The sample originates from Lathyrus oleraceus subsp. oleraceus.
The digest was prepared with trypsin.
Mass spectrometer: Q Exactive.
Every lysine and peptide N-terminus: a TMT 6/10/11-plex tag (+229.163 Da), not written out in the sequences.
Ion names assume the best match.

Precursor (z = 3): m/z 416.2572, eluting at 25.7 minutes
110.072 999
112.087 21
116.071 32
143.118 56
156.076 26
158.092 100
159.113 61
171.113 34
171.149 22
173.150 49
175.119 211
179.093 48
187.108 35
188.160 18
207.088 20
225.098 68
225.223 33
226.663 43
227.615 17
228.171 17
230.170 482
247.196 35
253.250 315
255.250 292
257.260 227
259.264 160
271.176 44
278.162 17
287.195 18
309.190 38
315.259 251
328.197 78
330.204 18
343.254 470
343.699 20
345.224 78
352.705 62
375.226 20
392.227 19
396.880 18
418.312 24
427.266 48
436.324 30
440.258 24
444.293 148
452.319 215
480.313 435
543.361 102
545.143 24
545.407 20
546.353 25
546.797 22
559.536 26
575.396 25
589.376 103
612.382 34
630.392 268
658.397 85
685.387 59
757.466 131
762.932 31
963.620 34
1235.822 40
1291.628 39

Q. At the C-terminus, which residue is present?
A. R (arginine).

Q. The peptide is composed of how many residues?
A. Its length is 9 residues.

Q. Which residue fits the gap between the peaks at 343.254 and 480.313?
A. Difference 137.059, in line with histidine (H) (residue mass 137.059).

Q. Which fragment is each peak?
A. 110.072: Imm-H, 112.087: Imm-R-17, 143.118: int GL-28, 158.092: y1-17, 159.113: int SV-28, 171.113: int GL, 175.119: y1, 187.108: int SV, 207.088: int HS-18, 225.098: int HS, 230.170: whole tag, 271.176: y2-17, 309.190: b3^2, 315.259: a1, 328.197: y3-17, 343.254: b1, 343.699: b4-18^2, 345.224: y3, 352.705: b4^2, 375.226: y7-18^2, 427.266: y4-17, 444.293: y4, 452.319: a2, 480.313: b2, 543.361: y5, 589.376: a3, 612.382: y6-18, 630.392: y6

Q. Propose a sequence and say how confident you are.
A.
1) IHHSVVGLR - near certain, 99%